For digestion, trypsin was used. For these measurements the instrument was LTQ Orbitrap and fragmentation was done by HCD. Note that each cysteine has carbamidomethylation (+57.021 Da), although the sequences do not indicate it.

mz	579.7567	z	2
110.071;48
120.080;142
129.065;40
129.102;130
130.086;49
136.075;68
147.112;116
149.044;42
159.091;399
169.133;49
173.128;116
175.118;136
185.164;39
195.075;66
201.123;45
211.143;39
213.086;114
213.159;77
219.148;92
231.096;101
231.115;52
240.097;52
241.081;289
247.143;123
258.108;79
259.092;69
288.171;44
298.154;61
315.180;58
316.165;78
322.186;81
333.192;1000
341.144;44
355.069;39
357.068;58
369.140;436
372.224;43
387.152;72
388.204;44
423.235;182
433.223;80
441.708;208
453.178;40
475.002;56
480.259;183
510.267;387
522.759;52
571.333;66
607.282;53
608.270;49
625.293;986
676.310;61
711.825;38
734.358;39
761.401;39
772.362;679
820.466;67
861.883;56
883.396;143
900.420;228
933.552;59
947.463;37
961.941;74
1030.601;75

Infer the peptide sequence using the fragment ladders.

With a charge of 2+, the precursor at m/z 579.7567 amounts to 1157.499 Da as a neutral molecule.

With water plus a proton (19.018) as the starting point, the y ladder from the C-terminus reads:
y1 175.118: +156.100 = R
y2 322.186: +147.068 = F
y3 423.235: +101.049 = T
y4 510.267: +87.032 = S
y5 625.293: +115.026 = perhaps D
y6 772.362: +147.069 = F
y7 900.420: +128.058 = Q
From the last y ion to the whole peptide (MH+): 258.09 = perhaps E + E

Beginning at a proton (1.007), read the b ions from the N-terminus:
b2 259.092: +258.085 = perhaps E + E
b3 387.152: +128.060 = Q

Putting the steps together: <gap 258.085>QF<gap 115.026>STFR. This is not a full sequence.

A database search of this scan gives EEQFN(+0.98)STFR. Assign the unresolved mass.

258.085: EE, 258.085 by calculation
115.026: N(+0.98), 115.027 by calculation
Peptide mass: 1157.499 Da (calculated).

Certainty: confident
Ions assigned: 120.080 [immonium F], 175.118 [y1], 231.096 [a2], 240.097 [int EQ-H2O], 241.081 [b2-H2O], 258.108 [int EQ], 259.092 [b2], 322.186 [y2], 369.140 [b3-H2O], 387.152 [b3], 423.235 [y3], 441.708 [y7-H2O^2], 510.267 [y4], 607.282 [y5-H2O], 608.270 [y5-NH3], 625.293 [y5], 772.362 [y6], 883.396 [y7-NH3], 900.420 [y7]